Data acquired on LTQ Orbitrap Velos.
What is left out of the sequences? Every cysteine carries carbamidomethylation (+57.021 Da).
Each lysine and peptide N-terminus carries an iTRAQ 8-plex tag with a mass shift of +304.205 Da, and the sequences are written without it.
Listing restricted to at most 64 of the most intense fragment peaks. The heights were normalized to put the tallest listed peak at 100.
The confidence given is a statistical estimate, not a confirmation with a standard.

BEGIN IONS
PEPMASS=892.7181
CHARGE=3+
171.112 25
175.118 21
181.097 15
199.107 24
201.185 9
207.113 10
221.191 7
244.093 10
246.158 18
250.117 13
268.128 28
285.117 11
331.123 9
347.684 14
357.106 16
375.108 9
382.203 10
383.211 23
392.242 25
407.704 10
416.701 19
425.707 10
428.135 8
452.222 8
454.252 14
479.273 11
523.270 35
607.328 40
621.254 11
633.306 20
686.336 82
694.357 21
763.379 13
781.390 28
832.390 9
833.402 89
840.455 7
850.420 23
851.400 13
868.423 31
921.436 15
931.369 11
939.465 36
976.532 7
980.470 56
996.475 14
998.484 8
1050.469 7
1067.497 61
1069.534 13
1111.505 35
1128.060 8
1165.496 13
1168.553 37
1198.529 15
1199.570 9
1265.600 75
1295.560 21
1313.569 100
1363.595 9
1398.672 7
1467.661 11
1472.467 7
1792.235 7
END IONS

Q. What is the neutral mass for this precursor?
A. From (m/z − 1.00728) × 3 we get 2675.132 Da.

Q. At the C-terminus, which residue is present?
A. Arginine [R].

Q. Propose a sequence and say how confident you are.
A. SSQSSSAGDSDPTSFFYS[+79.9663]AHAR (0.99)

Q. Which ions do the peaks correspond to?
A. b11 at 1313.569; y7-98 at 833.402; y6-98 at 686.336; y11-98 at 1265.600; y9-98 at 1067.497; y8-98 at 980.470; b3 at 607.328; y10-98 at 1168.553; b7 at 939.465; y5-98 at 523.270; b9 at 1111.505; b6 at 868.423; b5 at 781.390; b1 at 392.242; int PT-28 at 171.112; int PT at 199.107; b6-18 at 850.420; y3 at 383.211; y1 at 175.118; b11-18 at 1295.560; b4 at 694.357; y11-98(2+) at 633.306; y2 at 246.158; b10 at 1198.529; b7-18 at 921.436; int PT-18 at 181.097; b8 at 996.475; y4 at 454.252; y9 at 1165.496; b6-17 at 851.400; b5-18 at 763.379; b2 at 479.273; y5 at 621.254; y7 at 931.369; y13-98 at 1467.661; int AGD at 244.093; int GDSD at 375.108; int SAGD at 331.123; y11 at 1363.595; y20-98(2+) at 1050.469

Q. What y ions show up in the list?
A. y1, y2, y3, y4, y5, y7, y9 and y11.

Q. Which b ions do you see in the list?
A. b1, b2, b3, b4, b5, b6, b7, b8, b9, b10 and b11.

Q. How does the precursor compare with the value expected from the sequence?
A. The calculated m/z equals 892.7221; accordingly, the error equals -4.4 ppm.